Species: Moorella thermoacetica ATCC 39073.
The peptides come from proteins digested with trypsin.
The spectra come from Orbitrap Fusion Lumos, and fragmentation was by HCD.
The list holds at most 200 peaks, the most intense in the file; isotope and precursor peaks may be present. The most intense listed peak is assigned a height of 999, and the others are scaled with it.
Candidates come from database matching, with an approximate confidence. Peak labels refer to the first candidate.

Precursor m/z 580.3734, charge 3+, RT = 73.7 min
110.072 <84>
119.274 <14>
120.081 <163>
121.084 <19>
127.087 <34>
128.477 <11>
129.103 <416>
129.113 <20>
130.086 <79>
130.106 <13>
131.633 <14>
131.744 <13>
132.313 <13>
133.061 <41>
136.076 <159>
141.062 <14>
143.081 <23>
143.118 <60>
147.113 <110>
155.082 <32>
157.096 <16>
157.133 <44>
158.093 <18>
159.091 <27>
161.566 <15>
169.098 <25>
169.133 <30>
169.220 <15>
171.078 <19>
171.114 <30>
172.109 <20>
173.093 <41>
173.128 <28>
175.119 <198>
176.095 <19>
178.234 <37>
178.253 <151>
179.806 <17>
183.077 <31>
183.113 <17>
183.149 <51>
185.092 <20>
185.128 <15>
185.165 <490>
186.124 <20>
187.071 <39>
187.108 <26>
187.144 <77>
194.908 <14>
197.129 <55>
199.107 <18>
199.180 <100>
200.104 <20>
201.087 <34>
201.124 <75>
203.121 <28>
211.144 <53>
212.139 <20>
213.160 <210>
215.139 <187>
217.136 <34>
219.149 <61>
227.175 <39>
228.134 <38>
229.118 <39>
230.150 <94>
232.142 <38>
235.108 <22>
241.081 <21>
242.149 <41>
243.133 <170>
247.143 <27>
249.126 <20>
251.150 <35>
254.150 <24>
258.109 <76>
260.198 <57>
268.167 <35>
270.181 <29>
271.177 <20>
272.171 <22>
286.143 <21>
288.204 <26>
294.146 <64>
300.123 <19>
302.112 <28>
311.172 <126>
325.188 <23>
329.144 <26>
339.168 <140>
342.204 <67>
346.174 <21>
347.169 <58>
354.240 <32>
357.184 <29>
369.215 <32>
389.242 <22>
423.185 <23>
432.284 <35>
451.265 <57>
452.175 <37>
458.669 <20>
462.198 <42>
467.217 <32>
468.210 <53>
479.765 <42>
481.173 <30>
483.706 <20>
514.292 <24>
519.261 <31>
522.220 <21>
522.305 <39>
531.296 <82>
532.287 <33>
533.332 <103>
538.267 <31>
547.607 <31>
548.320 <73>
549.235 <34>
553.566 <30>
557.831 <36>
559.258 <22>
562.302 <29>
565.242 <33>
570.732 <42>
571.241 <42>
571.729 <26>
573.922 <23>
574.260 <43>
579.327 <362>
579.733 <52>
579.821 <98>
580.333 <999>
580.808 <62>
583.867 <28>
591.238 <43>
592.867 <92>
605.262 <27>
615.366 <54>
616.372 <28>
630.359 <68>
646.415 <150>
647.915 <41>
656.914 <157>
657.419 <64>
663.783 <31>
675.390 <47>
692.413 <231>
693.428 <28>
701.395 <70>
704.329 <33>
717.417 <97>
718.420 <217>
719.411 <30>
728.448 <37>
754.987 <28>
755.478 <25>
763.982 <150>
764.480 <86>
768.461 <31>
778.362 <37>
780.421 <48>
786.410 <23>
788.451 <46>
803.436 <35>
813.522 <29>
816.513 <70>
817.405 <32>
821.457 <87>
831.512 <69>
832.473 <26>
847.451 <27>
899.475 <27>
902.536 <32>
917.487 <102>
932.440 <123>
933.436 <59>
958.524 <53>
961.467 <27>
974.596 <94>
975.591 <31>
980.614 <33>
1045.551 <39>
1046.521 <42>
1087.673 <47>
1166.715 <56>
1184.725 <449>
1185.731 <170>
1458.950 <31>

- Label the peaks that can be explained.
  147.113 y1 +K, 260.198 y2 +I, 432.284 y4 +TA, 533.332 y5 +T, 646.415 y6 +I, 816.513 y8 +GI, 974.596 y10 +GT, 1087.673 y11 +L, 1184.725 y12 +P, 592.867 y12++, 656.914 y13++ +K, 763.982 y15++ +LT, 813.522 y16++ +V, 213.160 b2 +LV, 980.614 b10, 129.103 y1-H2O, 130.086 y1-NH3, 1166.715 y12-H2O, 583.867 y12-H2O++, 647.915 y13-H2O++, 185.165 a2, 268.167 int PLG, 369.215 int PLGT, 130.106 y1-H2O isotope, 657.419 y13++ isotope, 764.480 y15++ isotope, 975.591 y10 isotope, 1185.731 y12 isotope

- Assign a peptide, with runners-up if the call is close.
  LVLTKPLGTGIITTAIK
Confidence in the match: 99%
Other possibilities: none